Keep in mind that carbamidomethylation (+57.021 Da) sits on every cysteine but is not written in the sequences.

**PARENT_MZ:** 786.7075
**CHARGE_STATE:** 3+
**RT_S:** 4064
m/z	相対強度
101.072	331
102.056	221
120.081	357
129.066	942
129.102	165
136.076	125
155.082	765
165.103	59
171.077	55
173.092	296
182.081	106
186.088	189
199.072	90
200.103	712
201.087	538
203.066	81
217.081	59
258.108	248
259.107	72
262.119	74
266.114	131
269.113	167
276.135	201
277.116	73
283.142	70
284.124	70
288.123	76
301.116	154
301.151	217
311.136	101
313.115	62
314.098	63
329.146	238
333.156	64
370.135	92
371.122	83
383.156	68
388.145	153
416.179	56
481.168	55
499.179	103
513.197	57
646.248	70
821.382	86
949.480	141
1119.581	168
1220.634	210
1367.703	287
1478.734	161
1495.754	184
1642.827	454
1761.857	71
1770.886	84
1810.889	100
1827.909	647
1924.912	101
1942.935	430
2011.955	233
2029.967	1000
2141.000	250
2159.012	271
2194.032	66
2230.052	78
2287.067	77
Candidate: AGAESDGQFQFTGIKKYFNSY 0.99
PTMs: none
Theoretical neutral mass: 2357.0964 Da
Error: +1.8 ppm
Share of listed intensity explained: 83%
Cleavages seen: 17 of 20
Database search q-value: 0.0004
Protein match: ATP synthase F(0) complex subunit k, mitochondrial (Atp5mk, Q78IK2)
Organism: Mus musculus
Precursor neutral mass: 2357.101 Da
Order taken from the database: G13-I14, K16-F18
Ion assignments: 101.072 [a2], 102.056 [imm E], 120.081 [imm F], 129.066 [b2], 136.076 [imm Y], 173.092 [internal AE-CO], 182.081 [y1], 186.088 [internal GQ], 199.072 [internal ES-H2O], 200.103 [b3], 201.087 [internal AE], 203.066 [internal SD], 217.081 [internal ES], 258.108 [internal GAE], 262.119 [internal FN], 269.113 [y2], 276.135 [internal QF], 301.116 [internal DGQ], 301.151 [a4], 311.136 [b4-H2O], 329.146 [b4], 333.156 [internal GQF], 383.156 [y3], 388.145 [internal SDGQ], 416.179 [b5], 513.197 [b6-H2O], 821.382 [y6], 949.480 [y7], 1119.581 [y9], 1220.634 [y10], 1367.703 [y11], 1478.734 [y12-NH3], 1495.754 [y12], 1642.827 [y13], 1770.886 [y14], 1810.889 [b17-H2O], 1827.909 [y15], 1924.912 [y16-H2O], 1942.935 [y16], 2011.955 [y17-H2O], 2029.967 [y17], 2141.000 [y18-H2O], 2159.012 [y18], 2230.052 [y19], 2287.067 [y20]

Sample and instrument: This one is from Mus musculus. No protease was used to prepare these peptides. The peptides were measured on Q Exactive.